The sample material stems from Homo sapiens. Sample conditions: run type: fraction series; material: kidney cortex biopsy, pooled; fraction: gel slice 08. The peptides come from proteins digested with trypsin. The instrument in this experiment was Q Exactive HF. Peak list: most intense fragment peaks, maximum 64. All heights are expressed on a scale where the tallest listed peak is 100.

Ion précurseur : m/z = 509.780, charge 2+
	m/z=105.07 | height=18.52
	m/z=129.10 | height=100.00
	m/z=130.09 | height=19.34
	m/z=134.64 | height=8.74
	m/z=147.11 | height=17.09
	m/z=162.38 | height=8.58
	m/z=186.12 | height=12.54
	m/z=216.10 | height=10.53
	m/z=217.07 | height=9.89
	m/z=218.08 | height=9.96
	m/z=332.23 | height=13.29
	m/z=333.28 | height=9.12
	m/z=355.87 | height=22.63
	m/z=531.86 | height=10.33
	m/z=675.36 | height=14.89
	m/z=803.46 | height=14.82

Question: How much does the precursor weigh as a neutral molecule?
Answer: The value is 1017.545 Da, the product of (m/z − 1.00728) and 2.

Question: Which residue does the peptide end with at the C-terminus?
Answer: Lysine, symbol K.

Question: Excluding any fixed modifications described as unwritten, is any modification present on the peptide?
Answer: Negative.

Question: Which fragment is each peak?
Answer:
ion	m/z
y1 +K	147.11
y3 +GK	332.23
y7	803.46
b2 +SQ	216.10
y1-H2O	129.10
y1-NH3	130.09

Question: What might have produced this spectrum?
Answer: SQKDIDGKK
Confidence in the match: almost certain, 99%

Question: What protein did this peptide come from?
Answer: Dynamin-3 (DNM3, Q9UQ16), residues 238 to 246 (not unique: other genes encoding it, 1).

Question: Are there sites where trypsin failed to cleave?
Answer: Missed cleavages: 2; C-terminal to K3 and K8.

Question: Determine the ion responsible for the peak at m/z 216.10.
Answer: At m/z 216.10: b2, corresponding to the first 2 residues (SQ), charge 1+.

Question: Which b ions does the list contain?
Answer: b2.